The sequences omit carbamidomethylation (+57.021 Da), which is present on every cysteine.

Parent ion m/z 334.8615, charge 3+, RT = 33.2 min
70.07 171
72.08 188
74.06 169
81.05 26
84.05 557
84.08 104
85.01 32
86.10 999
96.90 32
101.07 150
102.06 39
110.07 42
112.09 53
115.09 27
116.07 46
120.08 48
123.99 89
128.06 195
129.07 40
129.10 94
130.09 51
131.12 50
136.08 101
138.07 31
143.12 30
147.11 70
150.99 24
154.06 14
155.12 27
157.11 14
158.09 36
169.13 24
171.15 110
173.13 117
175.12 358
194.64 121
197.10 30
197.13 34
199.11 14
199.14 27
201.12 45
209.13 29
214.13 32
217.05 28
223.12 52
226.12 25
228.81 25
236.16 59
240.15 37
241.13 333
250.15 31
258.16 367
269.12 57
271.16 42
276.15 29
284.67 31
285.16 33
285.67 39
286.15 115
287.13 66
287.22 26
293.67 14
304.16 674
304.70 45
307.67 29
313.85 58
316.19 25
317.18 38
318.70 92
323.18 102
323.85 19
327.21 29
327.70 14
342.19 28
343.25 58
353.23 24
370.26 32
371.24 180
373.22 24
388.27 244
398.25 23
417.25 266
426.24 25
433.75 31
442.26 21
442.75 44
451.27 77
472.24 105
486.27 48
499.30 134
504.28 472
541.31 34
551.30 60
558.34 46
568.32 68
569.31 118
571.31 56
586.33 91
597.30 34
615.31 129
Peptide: TRLQSLER (secure)
Formula: C41H75N15O14 | Precursor error: +0.9 ppm | Matched intensity: 64% | Bond coverage: 7 of 7 | Protein: Mitochondrial glutamate carrier 1 (Slc25a22, Q9D6M3) | Species: Mus musculus | Observed mass: 1001.563 Da
Explained peaks:
mz,ion
74.06,a1
84.05,imm(E-H2O)
86.10,imm(L/I)
101.07,imm(Q)
102.06,imm(E)
112.09,imm(R-NH3)
157.11,y1-H2O
158.09,y1-NH3
173.13,internal-SL-CO
175.12,y1
201.12,internal-SL
209.13,y3^2
240.15,b2-H2O
241.13,b2-NH3
250.15,b4^2
258.16,b2
284.67,b5-H2O^2
286.15,y2-H2O
287.13,y2-NH3
293.67,b5^2
304.16,y2
307.67,y5-H2O^2
343.25,a3
353.23,b3-H2O
371.24,b3
398.25,internal-RLQ
417.25,y3
442.26,y7-H2O^2
442.75,y7-NH3^2
451.27,y7^2
486.27,y4-H2O
499.30,b4
504.28,y4
558.34,a5
568.32,b5-H2O
569.31,b5-NH3
586.33,b5
615.31,y5-NH3

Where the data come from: Taxonomy: Mus musculus. Conditions of this sample: material: primary hepatocytes; genotype: liver-specific Cluh knockout. The digestion used trypsin. The mass spectrometer used was Q Exactive, with HCD as the fragmentation method.